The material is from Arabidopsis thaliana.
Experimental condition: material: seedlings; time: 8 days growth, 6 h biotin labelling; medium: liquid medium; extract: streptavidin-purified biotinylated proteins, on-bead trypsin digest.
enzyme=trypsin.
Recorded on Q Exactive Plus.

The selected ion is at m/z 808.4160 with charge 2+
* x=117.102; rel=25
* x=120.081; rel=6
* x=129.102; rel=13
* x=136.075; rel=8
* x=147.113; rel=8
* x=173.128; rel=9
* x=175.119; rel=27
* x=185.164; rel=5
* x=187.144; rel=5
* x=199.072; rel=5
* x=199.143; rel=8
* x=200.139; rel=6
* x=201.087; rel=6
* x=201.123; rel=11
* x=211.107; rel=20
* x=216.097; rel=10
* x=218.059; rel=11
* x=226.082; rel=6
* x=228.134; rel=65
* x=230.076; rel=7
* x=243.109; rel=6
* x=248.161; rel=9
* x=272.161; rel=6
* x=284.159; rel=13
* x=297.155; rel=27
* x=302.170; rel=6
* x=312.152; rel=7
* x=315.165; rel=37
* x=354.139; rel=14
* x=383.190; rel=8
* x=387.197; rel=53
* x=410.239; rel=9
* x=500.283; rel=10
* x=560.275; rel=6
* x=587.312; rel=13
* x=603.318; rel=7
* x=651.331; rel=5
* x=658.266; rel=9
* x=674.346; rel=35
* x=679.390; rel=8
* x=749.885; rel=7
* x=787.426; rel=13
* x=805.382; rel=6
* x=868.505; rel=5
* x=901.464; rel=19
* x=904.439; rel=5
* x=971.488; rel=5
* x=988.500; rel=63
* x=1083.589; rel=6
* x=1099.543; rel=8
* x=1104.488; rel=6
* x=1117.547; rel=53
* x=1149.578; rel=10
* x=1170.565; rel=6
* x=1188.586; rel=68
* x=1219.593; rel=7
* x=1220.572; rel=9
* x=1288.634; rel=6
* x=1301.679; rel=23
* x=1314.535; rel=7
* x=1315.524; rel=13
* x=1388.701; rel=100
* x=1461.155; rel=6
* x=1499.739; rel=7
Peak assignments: 173.13 internal SL-CO, 175.12 y1, 200.14 a2, 201.09 internal AE, 201.12 internal SL, 211.11 b2-NH3, 216.10 internal QS, 228.13 b2, 272.16 internal SLA, 297.16 b3-H2O, 315.17 b3, 387.20 y3, 410.24 b4-H2O, 500.28 y4, 587.31 y5, 651.33 y12^2, 674.35 y6, 749.89 y14-H2O^2, 787.43 y7, 901.46 y8, 971.49 y9-NH3, 988.50 y9, 1117.55 y10, 1170.57 y11-H2O, 1188.59 y11, 1301.68 y12, 1388.70 y13, 1499.74 y14-NH3
Top hit: VQSLAESNLSSLPDR
Estimated probability: 99%
Not ruled out: nothing close
Monoisotopic mass: 1614.8213 Da | Matched intensity: 71%